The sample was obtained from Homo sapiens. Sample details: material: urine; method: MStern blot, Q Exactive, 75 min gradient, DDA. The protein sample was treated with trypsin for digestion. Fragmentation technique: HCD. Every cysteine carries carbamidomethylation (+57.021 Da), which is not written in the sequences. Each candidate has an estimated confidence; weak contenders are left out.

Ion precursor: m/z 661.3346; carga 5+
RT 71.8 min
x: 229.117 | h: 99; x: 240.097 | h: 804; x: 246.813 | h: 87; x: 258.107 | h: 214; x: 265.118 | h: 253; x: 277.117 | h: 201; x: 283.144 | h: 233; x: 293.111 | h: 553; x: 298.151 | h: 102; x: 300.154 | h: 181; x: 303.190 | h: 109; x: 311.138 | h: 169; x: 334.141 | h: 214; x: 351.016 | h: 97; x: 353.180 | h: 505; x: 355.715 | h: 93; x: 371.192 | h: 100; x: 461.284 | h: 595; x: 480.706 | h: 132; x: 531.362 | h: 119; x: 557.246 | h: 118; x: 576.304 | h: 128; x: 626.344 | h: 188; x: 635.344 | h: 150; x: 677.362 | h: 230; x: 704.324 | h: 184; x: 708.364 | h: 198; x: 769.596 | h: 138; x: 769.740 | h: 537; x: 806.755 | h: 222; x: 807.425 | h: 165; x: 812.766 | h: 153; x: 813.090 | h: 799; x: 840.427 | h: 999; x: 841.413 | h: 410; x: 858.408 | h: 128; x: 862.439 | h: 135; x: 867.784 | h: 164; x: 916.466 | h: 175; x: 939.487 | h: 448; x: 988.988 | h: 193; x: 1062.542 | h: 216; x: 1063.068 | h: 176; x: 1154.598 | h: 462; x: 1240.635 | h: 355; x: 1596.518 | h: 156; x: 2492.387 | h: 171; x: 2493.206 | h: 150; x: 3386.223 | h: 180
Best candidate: EQLGEFYEALDCLRIPKSDVVYTDWKK
Posterior probability: 0.99
Modifications: only the fixed ones; Chemical formula: C150H228N36O46S; Precursor mass error: +1.1 ppm; Species: Homo sapiens; Precursor neutral mass: 3301.637 Da; Residues whose order the peaks leave open: E1-Q2, G4-E5, A9-L10, D11-K17, S18-V20, W25-K27
Matched peaks:
229.117 int(LD)
240.097 b2-H2O
258.107 b2
265.118 int(YT)
277.117 int(EF)
283.144 int(FY-CO)
293.111 int(YE)
300.154 int(LGE)
311.138 int(FY)
334.141 int(GEF)
353.180 b3-H2O
371.192 b3
461.284 y3
557.246 b5
576.304 y4
626.344 int(PKSDVV)
677.362 y5
704.324 b6
708.364 y17 3+
769.740 y19 3+
812.766 y20 3+
840.427 y6
939.487 y7
1240.635 y10